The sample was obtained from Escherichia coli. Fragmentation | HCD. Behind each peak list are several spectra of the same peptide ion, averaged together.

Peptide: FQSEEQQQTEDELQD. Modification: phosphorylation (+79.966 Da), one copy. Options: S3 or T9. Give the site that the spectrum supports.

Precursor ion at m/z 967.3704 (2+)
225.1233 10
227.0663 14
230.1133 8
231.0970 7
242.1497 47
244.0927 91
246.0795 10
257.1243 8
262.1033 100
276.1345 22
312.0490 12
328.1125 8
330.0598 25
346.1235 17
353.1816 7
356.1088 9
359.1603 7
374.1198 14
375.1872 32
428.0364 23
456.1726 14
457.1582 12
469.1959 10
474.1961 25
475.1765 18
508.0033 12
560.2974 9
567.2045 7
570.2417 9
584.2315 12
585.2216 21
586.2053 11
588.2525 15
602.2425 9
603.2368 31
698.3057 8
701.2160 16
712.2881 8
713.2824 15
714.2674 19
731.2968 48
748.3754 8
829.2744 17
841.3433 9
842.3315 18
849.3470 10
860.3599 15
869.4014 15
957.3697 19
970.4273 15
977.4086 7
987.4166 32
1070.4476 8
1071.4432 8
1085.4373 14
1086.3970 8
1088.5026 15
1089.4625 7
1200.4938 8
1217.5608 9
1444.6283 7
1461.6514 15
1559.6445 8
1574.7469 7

S3 bears the modification, and the peptide is FQS[Phospho]EEQQQTEDELQD. S3 accounts for b5 at 701.2160, b6 at 829.2744 and y7 at 849.3470, which T9 cannot do.

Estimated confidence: confident, 99%
Ions assigned: internal-QT = 230.1133; internal-TE = 231.0970; internal-LQ = 242.1497; y2-H2O = 244.0927; internal-QQ = 257.1243; y2 = 262.1033; b2 = 276.1345; internal-TED-H2O = 328.1125; internal-TED = 346.1235; internal-EDE-H2O = 356.1088; internal-QTE = 359.1603; internal-EDE = 374.1198; y3 = 375.1872; b4-H3PO4 = 474.1961; b5-H3PO4 = 603.2368; b5 = 701.2160; b6-H3PO4 = 731.2968; b6 = 829.2744; y7 = 849.3470; y8 = 977.4086; b8-H3PO4 = 987.4166